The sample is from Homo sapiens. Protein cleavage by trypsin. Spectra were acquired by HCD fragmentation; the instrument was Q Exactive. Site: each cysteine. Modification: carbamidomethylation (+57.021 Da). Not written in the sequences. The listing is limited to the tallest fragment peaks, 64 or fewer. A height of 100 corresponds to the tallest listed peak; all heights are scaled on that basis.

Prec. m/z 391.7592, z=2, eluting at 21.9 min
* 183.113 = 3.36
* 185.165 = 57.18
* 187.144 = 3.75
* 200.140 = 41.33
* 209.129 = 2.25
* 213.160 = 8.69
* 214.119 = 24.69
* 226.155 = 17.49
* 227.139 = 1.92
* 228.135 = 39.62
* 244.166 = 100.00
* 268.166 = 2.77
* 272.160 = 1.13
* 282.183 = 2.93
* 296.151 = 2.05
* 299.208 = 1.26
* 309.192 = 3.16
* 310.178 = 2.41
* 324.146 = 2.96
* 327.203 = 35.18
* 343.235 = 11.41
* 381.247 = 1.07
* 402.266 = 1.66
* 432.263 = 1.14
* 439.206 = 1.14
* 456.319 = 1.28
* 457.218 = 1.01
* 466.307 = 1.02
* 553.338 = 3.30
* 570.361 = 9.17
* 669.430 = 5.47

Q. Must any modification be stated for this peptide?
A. The answer is no.

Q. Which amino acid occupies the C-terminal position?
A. That is lysine (K).

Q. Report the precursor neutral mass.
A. Evaluating 2 × (m/z − 1.00728) gives 781.504 Da.

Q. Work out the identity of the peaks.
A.
244.166 y2
185.165 a2
200.140 internal NI-CO
228.135 internal NI
327.203 b3
214.119 internal VN
226.155 y2-H2O
343.235 y3
570.361 y5
213.160 b2
669.430 y6
553.338 y5-NH3
309.192 b3-H2O
310.178 b3-NH3
227.139 y2-NH3
456.319 y4
299.208 a3

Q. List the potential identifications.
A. LVNIVPK (0.99)

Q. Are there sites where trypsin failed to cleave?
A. No, none.